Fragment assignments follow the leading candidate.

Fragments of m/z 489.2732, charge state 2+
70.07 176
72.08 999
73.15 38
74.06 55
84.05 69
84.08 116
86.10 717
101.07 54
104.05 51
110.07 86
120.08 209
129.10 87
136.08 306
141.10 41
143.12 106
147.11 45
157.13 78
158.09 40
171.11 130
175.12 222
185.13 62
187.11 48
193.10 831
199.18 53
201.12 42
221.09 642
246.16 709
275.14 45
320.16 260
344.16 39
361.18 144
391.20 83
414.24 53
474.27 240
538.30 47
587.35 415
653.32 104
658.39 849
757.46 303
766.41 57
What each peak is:
175.12 y1 +R
246.16 y2 +A
361.18 y3 +D
474.27 y4 +L
587.35 y5 +L
658.39 y6 +A
757.46 y7 +V
221.09 b2 +GY
320.16 b3 +V
391.20 b4 +A
158.09 y1-17
344.16 y3-17
193.10 a2
143.12 internal-VA-28
157.13 internal-AL-28
171.11 internal-VA
185.13 internal-AL
72.08 imm(V)
86.10 imm(L/I)
136.08 imm(Y)
Suggested sequence: GYVALLDAR (99%)
Molecular formula: C44H72N12O13; Theoretical neutral mass: 976.5342 Da; Precursor error: -2.4 ppm; Matched intensity: 83%; Backbone bonds with an ion: 7 of 8; Observed mass: 976.532 Da; Order not fixed by the main ion series: G1-Y2

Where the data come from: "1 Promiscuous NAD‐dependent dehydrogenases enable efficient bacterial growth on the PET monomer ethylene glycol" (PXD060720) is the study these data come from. Taxon: Paracoccus denitrificans SD1. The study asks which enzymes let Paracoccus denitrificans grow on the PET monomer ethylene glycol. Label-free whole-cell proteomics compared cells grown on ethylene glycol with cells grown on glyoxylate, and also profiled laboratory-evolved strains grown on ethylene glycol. Cell pellets lysed in detergent with heat and sonication, reduced (TCEP), alkylated (iodoacetamide), SP3 cleanup and tryptic digest, C18 desalting; nanoLC C18 reversed-phase, Orbitrap, data-independent acquisition. Sample conditions: material: cells. The proteins had been digested by trypsin. Mass spectrometer: Orbitrap Exploris 480. Fragmentation method: HCD.